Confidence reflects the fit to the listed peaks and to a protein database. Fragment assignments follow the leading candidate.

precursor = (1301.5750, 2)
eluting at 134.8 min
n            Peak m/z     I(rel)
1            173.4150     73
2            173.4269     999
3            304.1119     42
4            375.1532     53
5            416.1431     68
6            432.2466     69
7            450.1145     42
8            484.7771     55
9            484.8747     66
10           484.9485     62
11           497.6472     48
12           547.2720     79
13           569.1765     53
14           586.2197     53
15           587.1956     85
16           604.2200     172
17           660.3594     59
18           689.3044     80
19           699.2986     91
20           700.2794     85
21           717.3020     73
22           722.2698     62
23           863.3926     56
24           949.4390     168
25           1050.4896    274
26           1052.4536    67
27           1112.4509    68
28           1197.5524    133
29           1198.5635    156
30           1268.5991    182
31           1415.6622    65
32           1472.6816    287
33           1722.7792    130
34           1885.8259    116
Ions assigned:
1472.68 → y14+
1050.49 → y10+
1268.60 → y12+
604.22 → b6+
949.44 → y9+
1198.56 → y11+ iso1
1197.55 → y11+
1722.78 → y16+
1885.83 → y17+
699.30 → b7-H2O+
587.20 → b6-NH3+
700.28 → b7-NH3+
689.30 → a7+
547.27 → y5+
717.30 → b7+
432.25 → y4+
1112.45 → b10-H2O+
1415.66 → y13+
660.36 → y6+
375.15 → b4+
586.22 → b6-H2O+
304.11 → b3+
Candidates, best first:
  TSDANDIYSYGFAFTSSDLDDAVK, probability 99%
Mods: none | Mass error: -1.5 ppm | Cleavages seen: 14 of 23 | Observed mass: 2601.135 Da

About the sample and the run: Recorded for this sample: material: cell lysate; treatment: vehicle (DMSO); time: 4 h. The protein sample was treated with trypsin for digestion. Spectra were acquired on Orbitrap Fusion.